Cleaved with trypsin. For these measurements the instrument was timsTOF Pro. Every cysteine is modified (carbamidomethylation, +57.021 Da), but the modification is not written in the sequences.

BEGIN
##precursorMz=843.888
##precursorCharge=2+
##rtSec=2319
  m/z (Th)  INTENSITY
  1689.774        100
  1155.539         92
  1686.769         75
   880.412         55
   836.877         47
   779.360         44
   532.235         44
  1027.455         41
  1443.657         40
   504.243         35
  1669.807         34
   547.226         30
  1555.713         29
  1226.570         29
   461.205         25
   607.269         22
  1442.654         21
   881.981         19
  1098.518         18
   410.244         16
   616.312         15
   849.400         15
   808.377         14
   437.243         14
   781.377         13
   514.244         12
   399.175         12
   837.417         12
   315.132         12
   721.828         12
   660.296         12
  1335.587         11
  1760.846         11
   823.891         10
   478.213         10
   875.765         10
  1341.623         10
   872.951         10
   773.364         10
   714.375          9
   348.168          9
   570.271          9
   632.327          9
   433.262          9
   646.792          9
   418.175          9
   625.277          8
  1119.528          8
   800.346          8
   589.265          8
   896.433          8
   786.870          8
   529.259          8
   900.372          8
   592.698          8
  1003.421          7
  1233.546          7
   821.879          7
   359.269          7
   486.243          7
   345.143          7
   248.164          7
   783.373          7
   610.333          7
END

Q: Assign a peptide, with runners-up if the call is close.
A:
1. MITDAGAFTTAEEMAK [99%]

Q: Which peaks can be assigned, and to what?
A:
607.269: y5
779.360: y7 +TA
880.412: y8 +T
514.244: y9++ +F
1098.518: y10 +A
1155.539: y11 +G
1226.570: y12 +A
1341.623: y13 +D
1442.654: y14 +T
721.828: y14++
1555.713: y15 +I
461.205: b4
532.235: b5 +A
589.265: b6 +G
660.296: b7 +A
1686.769: p
315.132: internal-DAGA
345.143: internal-TDAG

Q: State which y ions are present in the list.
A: y5, y7, y8, y9, y10, y11, y12, y13, y14 and y15.

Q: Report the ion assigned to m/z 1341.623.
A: At m/z 1341.623 the ion is y13, which denotes the last 13 residues (DAGAFTTAEEMAK), charge 1+.

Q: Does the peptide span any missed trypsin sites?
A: No missed cleavages.

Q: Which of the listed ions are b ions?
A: b4, b5, b6 and b7.